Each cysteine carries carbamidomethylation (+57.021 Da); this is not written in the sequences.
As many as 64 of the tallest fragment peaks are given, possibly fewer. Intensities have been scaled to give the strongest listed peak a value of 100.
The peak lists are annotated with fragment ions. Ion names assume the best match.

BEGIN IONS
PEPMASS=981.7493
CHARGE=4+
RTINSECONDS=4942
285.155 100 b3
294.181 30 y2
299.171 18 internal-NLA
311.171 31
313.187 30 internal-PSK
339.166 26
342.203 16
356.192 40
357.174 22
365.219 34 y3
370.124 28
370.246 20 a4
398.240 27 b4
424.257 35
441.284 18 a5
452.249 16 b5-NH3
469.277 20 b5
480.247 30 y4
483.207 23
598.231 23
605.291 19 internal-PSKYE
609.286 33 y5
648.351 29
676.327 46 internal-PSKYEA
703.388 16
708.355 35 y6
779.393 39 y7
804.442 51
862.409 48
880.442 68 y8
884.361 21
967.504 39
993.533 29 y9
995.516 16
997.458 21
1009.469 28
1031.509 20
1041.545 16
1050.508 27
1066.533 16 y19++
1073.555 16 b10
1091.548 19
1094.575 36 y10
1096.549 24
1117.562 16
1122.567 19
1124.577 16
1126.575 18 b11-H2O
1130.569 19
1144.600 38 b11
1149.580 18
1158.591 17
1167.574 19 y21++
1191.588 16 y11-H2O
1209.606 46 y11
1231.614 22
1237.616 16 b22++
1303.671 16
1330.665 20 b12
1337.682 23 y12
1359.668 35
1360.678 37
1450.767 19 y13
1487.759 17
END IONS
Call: GINLAPSKYEAWFITTAHTEQDIKDTLTAVEDAFK [very high]
Mods: none; Formula: C178H271N43O57; Precursor error: +1.3 ppm; Matched intensity: 51%; Backbone bonds with an ion: 20 of 34; Source protein: Glutamate-1-semialdehyde 2,1-aminomutase 2 (gsaB, P71084); Position in protein: 391-425; Taxon: Bacillus subtilis; Order not fixed by the main ion series: G1-N3, P6-E10, F13-I14, A17-D22, F34-K35

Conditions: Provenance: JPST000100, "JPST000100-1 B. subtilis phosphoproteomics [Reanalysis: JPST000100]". The sample derives from Bacillus subtilis. The sample: extract: phosphopeptide enrichment. Proteins were subjected to digestion with trypsin. Mass spectrometer: TripleTOF 5600.